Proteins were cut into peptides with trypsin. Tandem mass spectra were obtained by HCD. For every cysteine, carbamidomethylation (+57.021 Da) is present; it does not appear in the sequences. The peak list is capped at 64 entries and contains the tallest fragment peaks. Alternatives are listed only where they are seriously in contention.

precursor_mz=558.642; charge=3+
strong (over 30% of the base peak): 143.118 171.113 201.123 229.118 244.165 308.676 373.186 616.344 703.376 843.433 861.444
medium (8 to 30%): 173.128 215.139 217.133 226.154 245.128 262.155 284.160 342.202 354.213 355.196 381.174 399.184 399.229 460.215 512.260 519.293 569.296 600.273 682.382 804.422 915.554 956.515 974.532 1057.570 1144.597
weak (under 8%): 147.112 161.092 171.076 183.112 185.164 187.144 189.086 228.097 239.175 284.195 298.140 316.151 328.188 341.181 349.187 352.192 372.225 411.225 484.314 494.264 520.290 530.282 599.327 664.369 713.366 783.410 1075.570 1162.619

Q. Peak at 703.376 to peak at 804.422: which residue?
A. Observed difference: 101.046. Matching residue: threonine (T). Residue mass: 101.048.

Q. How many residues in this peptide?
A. Peptide length = 16 residues.

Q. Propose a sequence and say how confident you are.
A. AVIDLSTLGTSPFQPK 99%

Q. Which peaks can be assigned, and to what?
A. 147.112 is y1+, 244.165 is y2+, 372.225 is y3+, 519.293 is y4+, 616.344 is y5+, 308.676 is y5++, 703.376 is y6+, 352.192 is y6++, 804.422 is y7+, 861.444 is y8+, 974.532 is y9+, 1075.570 is y10+, 1162.619 is y11+, 171.113 is b2+, 284.195 is b3+, 399.229 is b4+, 226.154 is y2-H2O+, 354.213 is y3-H2O+, 355.196 is y3-NH3+, 599.327 is y5-NH3+, 843.433 is y8-H2O+, 956.515 is y9-H2O+, 1057.570 is y10-H2O+, 1144.597 is y11-H2O+, 682.382 is b7-H2O+, 143.118 is a2+, 161.092 is internal ST-CO, 171.076 is internal ST-H2O, 173.128 is internal LS-CO, 183.112 is internal LS-H2O, 187.144 is internal TL-CO, 189.086 is internal ST, 201.123 is internal LS, 215.139 is internal TL, 217.133 is internal PF-CO, 229.118 is internal ID, 245.128 is internal PF, 298.140 is internal DLS-H2O, 316.151 is internal DLS, 328.188 is internal VID, 342.202 is internal IDL, 373.186 is internal PFQ, 460.215 is internal SPFQ

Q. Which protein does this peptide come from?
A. DNA topoisomerase (ATP-hydrolyzing) (B9G79_04915, A0A1Z3N696, Bdellovibrio bacteriovorus), residues 171 to 186.

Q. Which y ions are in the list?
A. y1, y2, y3, y4, y5, y6, y7, y8, y9, y10 and y11.

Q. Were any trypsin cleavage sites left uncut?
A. Zero missed sites.